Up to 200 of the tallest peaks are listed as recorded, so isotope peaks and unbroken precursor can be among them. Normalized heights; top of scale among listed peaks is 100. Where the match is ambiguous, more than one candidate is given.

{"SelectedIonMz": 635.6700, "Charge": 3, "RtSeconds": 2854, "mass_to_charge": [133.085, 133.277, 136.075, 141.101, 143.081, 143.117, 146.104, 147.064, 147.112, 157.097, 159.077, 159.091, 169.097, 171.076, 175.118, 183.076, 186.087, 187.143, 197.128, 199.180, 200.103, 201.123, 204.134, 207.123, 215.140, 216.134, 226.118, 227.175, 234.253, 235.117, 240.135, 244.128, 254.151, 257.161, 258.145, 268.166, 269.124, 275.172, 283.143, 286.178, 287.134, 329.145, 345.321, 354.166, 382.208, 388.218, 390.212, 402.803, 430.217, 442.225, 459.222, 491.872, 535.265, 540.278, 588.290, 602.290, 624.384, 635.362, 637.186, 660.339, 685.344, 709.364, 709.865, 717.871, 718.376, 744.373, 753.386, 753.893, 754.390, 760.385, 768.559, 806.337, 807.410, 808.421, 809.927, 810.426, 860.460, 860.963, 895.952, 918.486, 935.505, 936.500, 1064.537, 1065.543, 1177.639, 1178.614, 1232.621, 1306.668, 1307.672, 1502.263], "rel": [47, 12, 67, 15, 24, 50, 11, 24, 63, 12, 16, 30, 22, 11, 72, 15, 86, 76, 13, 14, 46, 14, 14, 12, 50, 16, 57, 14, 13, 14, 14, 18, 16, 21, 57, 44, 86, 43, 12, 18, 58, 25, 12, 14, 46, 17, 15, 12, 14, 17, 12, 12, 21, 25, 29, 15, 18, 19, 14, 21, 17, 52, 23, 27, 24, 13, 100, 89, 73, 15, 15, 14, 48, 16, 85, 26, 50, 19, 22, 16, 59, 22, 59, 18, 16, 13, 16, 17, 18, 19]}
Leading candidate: [+43.0058]-AATLAQELEKFNRDQK (fairly confident, 90%)
Precursor mass error: +6.8 ppm
Bond coverage: 12 of 15
From protein: Structural maintenance of chromosomes protein 1A (SMC1A, Q14683)
Position in protein: 386-401
Order not fixed by the main ion series: A1-A2, N12-D14
Annotated peaks:
147.112: y1
186.087: b2
187.143: TL-CO internal
197.128: TL-H2O internal
200.103: AQ internal
215.140: TL internal
257.161: y2-H2O
258.145: y2-NH3
268.166: ATL-H2O internal
269.124: b3-H2O
275.172: y2
286.178: ATL internal
287.134: b3
329.145: AQE internal
382.208: b4-H2O
390.212: KFN internal
660.339: y5
709.364: y11-NH3++
709.865: y11-NH3++ 13C
717.871: y11++
718.376: y11++ 13C
744.373: y12-H2O++
753.386: y12++
753.893: y12++ 13C
754.390: y12++ 13C2
807.410: y6
809.927: y13++
810.426: y13++ 13C
860.460: y14++
860.963: y14++ 13C
918.486: y7-NH3
935.505: y7
1064.537: y8
1065.543: y8 13C
1177.639: y9
1306.668: y10
1307.672: y10 13C

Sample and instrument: Species sampled: Homo sapiens. Sample conditions: material: lung tissue; clinical group: lung squamous cell carcinoma tumor; method: label-free LC-MS/MS, Q Exactive, basic reversed-phase fractionation; fraction: bRPLC fraction 01. Proteolytic enzyme: trypsin. Fragmentation | HCD.